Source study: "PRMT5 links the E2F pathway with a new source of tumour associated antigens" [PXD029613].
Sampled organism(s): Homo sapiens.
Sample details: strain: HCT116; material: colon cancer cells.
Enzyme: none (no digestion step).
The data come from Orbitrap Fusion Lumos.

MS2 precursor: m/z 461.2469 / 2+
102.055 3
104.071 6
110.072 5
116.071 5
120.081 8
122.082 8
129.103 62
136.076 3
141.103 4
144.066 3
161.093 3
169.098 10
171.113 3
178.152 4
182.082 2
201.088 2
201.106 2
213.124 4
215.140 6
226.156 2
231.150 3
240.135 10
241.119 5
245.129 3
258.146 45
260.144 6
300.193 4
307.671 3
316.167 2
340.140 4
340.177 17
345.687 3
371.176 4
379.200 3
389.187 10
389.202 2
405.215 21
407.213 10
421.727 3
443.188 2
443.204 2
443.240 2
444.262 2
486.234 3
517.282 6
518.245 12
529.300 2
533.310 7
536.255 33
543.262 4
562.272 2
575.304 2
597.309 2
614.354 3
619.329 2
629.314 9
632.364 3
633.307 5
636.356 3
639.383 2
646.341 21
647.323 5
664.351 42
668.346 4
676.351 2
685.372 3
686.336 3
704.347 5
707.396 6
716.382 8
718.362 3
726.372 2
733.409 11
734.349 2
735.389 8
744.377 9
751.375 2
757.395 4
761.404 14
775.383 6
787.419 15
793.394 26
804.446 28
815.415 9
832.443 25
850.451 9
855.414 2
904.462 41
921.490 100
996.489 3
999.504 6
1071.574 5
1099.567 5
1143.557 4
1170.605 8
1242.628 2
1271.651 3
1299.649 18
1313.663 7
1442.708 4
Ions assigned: 161.093 = y2+, 405.215 = y4+, 533.310 = y5+, 793.394 = y7+, 258.146 = b2+, 389.187 = b3+, 517.282 = b4+, 664.351 = b5+, 761.404 = b6+, 832.443 = b7+, 775.383 = y7-H2O+, 240.135 = b2-H2O+, 241.119 = b2-NH3+, 371.176 = b3-H2O+, 646.341 = b5-H2O+, 647.323 = b5-NH3+, 744.377 = b6-NH3+, 815.415 = b7-NH3+, 636.356 = a5+, 733.409 = a6+, 804.446 = a7+, 921.490 = precursor+, 316.167 = internal FPA, 407.213 = internal MKF, 444.262 = internal KFPA, 536.255 = internal EMKF, 102.055 = Imm-E, 120.081 = Imm-F
Putative peptide: KEMKFPAA
Chance of being right: 0.99
PTMs: none
Molecular formula: C42H68N10O11S
Monoisotopic mass: 920.4790 Da
Precursor mass error: +0.3 ppm
Share of listed intensity explained: 53%
Bonds covered: 7 of 7
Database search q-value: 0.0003
Protein's organism: Homo sapiens
Precursor neutral mass: 920.479 Da